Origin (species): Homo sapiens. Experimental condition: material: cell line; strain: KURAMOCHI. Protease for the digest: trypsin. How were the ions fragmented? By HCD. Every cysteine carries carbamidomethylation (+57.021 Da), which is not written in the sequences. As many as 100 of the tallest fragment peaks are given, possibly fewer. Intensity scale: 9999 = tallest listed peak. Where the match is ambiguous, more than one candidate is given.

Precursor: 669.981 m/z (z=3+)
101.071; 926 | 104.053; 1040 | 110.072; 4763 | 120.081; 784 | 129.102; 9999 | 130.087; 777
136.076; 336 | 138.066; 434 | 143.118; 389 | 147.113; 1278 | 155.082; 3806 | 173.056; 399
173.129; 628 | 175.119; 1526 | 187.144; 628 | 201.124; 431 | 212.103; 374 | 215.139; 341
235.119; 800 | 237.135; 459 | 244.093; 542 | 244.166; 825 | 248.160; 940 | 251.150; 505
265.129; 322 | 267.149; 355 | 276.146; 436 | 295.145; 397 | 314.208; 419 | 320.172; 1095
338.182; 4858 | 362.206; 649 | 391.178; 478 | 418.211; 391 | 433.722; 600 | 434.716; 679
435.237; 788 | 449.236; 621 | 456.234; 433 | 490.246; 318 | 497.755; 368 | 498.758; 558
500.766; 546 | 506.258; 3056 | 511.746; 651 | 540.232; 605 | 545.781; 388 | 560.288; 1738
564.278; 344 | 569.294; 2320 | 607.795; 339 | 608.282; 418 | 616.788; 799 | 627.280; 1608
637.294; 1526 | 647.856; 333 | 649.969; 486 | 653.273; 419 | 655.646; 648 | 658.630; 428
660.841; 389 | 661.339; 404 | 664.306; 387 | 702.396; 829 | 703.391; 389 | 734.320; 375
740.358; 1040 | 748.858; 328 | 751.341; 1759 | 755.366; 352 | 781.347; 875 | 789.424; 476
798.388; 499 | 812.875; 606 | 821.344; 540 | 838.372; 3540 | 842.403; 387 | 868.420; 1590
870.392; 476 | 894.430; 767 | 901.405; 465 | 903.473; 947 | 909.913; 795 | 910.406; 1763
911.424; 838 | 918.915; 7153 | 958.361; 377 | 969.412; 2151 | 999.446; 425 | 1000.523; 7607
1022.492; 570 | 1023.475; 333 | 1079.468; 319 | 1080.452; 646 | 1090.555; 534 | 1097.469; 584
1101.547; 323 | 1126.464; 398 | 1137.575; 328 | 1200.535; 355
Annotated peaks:
147.11,y1 +K
248.16,y2 +T
362.21,y3 +N
449.24,y4 +S
506.26,y5 +G
637.29,y6 +M
751.34,y7 +N
838.37,y8 +S
969.41,y9 +M
1097.47,y10 +Q
812.88,y14^2
870.39,y15^2 +D
918.92,y16^2 +P
456.23,b7^2
129.10,y1-18
130.09,y1-17
734.32,y7-17
821.34,y8-17
1079.47,y10-18
1080.45,y10-17
540.23,y10-18^2
909.91,y16-18^2
910.41,y16-17^2
251.15,b2-18
781.35,b6-17
391.18,b6-17^2
894.43,b7-17
1022.49,b8-17
511.75,b8-17^2
664.31,prec-17^3
740.36,int. PDREEI
101.07,Q immonium
104.05,M immonium
Candidates, best first:
1. [Carbamyl]-KPDREEIQMSNMGSNTK 99%
Mods: carbamylation on the N-terminus
Formula: C79H134N26O31S2
Calculated mass: 2006.9150 Da